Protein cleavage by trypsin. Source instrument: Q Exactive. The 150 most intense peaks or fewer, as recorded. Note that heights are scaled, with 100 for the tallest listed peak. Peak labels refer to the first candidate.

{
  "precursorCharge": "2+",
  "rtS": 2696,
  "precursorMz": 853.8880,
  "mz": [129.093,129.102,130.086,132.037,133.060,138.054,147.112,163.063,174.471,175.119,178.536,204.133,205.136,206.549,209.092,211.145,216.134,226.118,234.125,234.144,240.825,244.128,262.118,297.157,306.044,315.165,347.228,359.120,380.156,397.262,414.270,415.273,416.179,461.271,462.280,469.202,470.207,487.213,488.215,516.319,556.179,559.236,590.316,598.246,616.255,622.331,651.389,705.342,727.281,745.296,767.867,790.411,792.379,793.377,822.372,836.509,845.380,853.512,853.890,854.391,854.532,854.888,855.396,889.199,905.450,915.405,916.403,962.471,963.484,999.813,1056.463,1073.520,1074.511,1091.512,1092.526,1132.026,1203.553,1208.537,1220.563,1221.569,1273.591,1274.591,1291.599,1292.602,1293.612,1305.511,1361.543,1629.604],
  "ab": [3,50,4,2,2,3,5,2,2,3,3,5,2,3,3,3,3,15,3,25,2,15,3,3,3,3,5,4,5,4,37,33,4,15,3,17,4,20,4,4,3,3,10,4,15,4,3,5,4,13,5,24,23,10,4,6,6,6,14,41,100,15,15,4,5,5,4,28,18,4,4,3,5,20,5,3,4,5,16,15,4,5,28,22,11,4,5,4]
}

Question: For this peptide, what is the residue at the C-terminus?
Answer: Lysine, symbol K.

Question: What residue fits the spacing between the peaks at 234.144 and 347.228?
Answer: Peak-to-peak difference 113.084; matches leucine or isoleucine (L/I), residue mass 113.084.

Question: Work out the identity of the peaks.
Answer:
* 147.11 = y1 +K
* 234.14 = y2 +S
* 347.23 = y3 +L
* 461.27 = y4 +N
* 590.32 = y5 +E
* 705.34 = y6 +D
* 792.38 = y7 +S
* 905.45 = y8 +I
* 962.47 = y9 +G
* 1091.51 = y10 +E
* 1220.56 = y11 +E
* 1291.60 = y12 +A
* 767.87 = y14++ +DK
* 416.18 = b4
* 487.21 = b5 +A
* 616.26 = b6 +E
* 745.30 = b7 +E
* 915.41 = b9 +GI
* 559.24 = b11++ +SD
* 129.10 = y1-H2O
* 130.09 = y1-NH3
* 216.13 = y2-H2O
* 1073.52 = y10-H2O
* 1074.51 = y10-NH3
* 1203.55 = y11-NH3
* 1273.59 = y12-H2O
* 1274.59 = y12-NH3
* 469.20 = b5-H2O
* 598.25 = b6-H2O
* 727.28 = b7-H2O
* 845.38 = precursor-NH3++
* 853.89 = precursor++
* 244.13 = int(DK)
* 315.17 = int(DKA)
* 359.12 = int(DEN)
* 470.21 = b5-H2O iso1
* 488.22 = b5 iso1
* 793.38 = y7 iso1
* 916.40 = b9 iso1
* 1221.57 = y11 iso1
* 1292.60 = y12 iso1
* 1293.61 = y12 iso2

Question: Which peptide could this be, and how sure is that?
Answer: GDDKAEEGISDENLSK (secure)

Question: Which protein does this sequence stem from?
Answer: STXBP1 (MEDL_53419, A0A8S3U5K4), residues 413 to 428.

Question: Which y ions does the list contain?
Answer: y1, y2, y3, y4, y5, y6, y7, y8, y9, y10, y11, y12 and y14.

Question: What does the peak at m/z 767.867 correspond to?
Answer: The peak at m/z 767.867 is y14++: the last 14 residues (DKAEEGISDENLSK), charge 2+.

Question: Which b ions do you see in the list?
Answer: b4, b5, b6, b7, b9 and b11.